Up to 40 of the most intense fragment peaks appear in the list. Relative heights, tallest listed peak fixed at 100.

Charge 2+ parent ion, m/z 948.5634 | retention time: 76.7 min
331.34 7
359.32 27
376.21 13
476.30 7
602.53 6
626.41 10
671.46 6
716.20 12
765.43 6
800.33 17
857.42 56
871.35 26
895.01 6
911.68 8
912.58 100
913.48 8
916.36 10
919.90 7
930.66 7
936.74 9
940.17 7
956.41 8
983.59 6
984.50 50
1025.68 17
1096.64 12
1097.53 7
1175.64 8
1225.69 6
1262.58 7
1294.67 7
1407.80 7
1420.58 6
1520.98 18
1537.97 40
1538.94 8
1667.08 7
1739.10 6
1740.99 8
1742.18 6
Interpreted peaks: 331.34 (a1) | 359.32 (b1) | 376.21 (y1) | 602.53 (y3) | 671.46 (b4) | 716.20 (y4) | 800.33 (b5) | 871.35 (b6) | 912.58 (y6) | 913.48 (y6 iso1) | 956.41 (a7) | 984.50 (b7) | 1025.68 (y7) | 1096.64 (y8) | 1097.53 (y8 iso1) | 1225.69 (y9) | 1294.67 (b10) | 1407.80 (b11) | 1520.98 (b12) | 1537.97 (y12) | 1538.94 (y12 iso1)
Top hit: [+229.1629]-EPSQEALPVNLLK[+229.1629] - firm
PTMs: a TMT 6/10/11-plex tag on the N-terminus and a TMT 6/10/11-plex tag on K13
Precursor mass error: -0.6 ppm
Explained intensity: 68%
Protein: Potassium channel tetramerisation domain containing 14 (Kctd14, A0A0U1RNG7)
Protein positions: 44-56

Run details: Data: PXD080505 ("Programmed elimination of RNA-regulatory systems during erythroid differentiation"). The study's record names Homo sapiens and Mus musculus. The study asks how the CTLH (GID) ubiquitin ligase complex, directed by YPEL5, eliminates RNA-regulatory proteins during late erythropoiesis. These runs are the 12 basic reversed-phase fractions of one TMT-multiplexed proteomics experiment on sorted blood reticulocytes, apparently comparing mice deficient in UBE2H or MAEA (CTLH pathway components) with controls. Sample details: material: sorted blood reticulocytes; method: TMT multiplexed, SPS-MS3 with FAIMS; fraction: BPRP fraction 06. Proteins were digested with trypsin. MS2 fragmentation method: CID. Low-resolution MS/MS; allow 0.5 m/z on fragment masses.